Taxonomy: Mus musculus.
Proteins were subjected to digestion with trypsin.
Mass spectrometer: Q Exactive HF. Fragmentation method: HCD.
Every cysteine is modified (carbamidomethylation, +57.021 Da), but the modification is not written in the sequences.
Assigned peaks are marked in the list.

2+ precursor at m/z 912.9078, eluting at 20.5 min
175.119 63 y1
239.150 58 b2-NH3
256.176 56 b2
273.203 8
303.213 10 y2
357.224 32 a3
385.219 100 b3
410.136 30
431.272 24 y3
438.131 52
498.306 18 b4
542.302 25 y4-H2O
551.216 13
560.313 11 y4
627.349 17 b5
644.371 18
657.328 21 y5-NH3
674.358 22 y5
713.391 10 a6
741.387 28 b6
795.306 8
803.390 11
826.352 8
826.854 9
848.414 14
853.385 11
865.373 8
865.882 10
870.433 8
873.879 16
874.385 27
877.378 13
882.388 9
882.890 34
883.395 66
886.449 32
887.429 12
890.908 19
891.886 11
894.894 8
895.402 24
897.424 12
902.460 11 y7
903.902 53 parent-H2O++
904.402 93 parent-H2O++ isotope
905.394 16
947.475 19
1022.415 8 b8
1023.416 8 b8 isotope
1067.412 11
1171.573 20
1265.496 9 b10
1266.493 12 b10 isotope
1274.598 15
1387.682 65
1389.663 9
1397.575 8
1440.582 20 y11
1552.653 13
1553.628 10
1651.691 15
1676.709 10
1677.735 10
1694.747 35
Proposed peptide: VRELENEVENEQKR and an iron(III) ion in place of three protons (+52.911 Da), position not fixed by the fragments
Confidence: fairly high
From protein: Myosin-4 (Myh4, Q5SX39)
Measured neutral mass: 1823.801 Da